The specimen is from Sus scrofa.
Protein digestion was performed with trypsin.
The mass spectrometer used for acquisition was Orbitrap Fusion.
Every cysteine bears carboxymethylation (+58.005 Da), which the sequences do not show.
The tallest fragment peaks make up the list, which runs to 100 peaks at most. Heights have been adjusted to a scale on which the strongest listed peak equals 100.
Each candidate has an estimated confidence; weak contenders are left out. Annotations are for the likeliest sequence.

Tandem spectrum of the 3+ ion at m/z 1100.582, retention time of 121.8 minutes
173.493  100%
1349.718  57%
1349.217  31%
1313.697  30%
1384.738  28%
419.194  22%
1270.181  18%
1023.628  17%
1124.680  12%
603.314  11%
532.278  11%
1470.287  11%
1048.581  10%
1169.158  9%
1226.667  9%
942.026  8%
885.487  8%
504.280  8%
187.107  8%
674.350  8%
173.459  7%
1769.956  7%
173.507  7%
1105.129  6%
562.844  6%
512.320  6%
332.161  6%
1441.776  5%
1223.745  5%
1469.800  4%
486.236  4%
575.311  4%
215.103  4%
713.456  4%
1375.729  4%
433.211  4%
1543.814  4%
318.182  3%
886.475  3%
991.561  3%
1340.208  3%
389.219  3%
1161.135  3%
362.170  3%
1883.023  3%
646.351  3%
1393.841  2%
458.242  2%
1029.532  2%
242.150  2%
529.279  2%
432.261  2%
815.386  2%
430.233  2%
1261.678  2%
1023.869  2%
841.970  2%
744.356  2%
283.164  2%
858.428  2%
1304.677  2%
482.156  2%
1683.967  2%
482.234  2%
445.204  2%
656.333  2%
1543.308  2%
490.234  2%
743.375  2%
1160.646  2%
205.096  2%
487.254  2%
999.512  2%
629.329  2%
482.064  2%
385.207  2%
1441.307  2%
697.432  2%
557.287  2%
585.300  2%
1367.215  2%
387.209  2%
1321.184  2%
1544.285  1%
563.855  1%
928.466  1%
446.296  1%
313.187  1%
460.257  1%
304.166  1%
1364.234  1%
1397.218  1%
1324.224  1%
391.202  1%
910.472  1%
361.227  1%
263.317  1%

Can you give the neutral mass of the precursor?
3298.724 Da, calculated as (m/z − 1.00728) × 3.

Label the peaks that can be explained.
a2: 187.107
int FG: 205.096
b2: 215.103
int QL: 242.150
int VFG: 304.166
int GLAA: 313.187
int FGL: 318.182
b3: 362.170
int FGLA: 389.219
b4: 419.194
y4: 446.296
a5: 504.280
y10(2+): 512.320
b5: 532.278
y11(2+): 562.844
b6-H2O: 585.300
b6: 603.314
b7-H2O: 656.333
b7: 674.350
y14(2+): 697.432
y7: 713.456
b8-H2O: 743.375
y16(2+): 841.970
y17(2+): 885.487
y18(2+): 942.026
y19(2+): 991.561
y10: 1023.628
y20(2+): 1048.581
y21(2+): 1105.129
y11: 1124.680
y22-NH3(2+): 1160.646
y22(2+): 1169.158
y12: 1223.745
y23(2+): 1226.667
y24-NH3(2+): 1261.678
y24(2+): 1270.181
y25(2+): 1313.697
y26-H2O(2+): 1340.208
y26(2+): 1349.217
y26(2+) M+1: 1349.718
y27-H2O(2+): 1375.729
y27(2+): 1384.738
y14: 1393.841
y29(2+): 1469.800
y30(2+): 1543.308
y30(2+) M+1: 1543.814
y17: 1769.956
y18: 1883.023

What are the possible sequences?
DVFGLAASSDQLNVISCQGLVTPGRPGISLVK 0.99

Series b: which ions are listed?
b2, b3, b4, b5, b6 and b7.